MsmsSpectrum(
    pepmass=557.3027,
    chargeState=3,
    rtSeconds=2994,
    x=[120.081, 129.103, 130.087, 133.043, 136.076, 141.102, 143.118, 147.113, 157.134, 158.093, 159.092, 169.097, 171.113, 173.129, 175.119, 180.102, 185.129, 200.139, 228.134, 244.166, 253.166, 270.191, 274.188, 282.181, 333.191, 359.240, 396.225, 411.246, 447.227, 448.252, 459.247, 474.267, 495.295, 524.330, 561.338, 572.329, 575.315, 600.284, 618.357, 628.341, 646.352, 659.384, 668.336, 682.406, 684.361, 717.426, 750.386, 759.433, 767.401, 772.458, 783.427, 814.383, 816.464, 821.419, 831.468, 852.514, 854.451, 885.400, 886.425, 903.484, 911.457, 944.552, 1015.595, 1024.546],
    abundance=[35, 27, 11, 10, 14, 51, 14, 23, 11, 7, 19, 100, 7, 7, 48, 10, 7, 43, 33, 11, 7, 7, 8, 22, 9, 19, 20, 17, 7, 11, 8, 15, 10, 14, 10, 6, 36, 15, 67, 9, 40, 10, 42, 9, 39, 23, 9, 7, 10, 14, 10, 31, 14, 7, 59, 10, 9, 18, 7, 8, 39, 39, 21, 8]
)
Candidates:
* LRPEGDVSGLATDIAR (0.99)
Modifications: none
Molecular formula: C70H120N22O25
From protein: ParBC domain-containing protein (padC, Q1D3H3)
Position in protein: 310-325
Neutral mass: 1668.886 Da
Peak labels: 175.119 y1 +R, 359.240 y3 +IA, 474.267 y4 +D, 575.315 y5 +T, 646.352 y6 +A, 759.433 y7 +L, 816.464 y8 +G, 903.484 y9 +S, 270.191 b2 +LR, 668.336 b6, 767.401 b7 +V, 911.457 b9 +SG, 1024.546 b10 +L, 158.093 y1-NH3, 628.341 y6-H2O, 253.166 b2-NH3, 750.386 b7-NH3, 447.227 b9-H2O²⁺

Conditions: Origin (species): Myxococcus xanthus DK 1622. Recorded for this sample: strain: DK1622 derivative. Digest: trypsin. Acquisition was done on Q Exactive.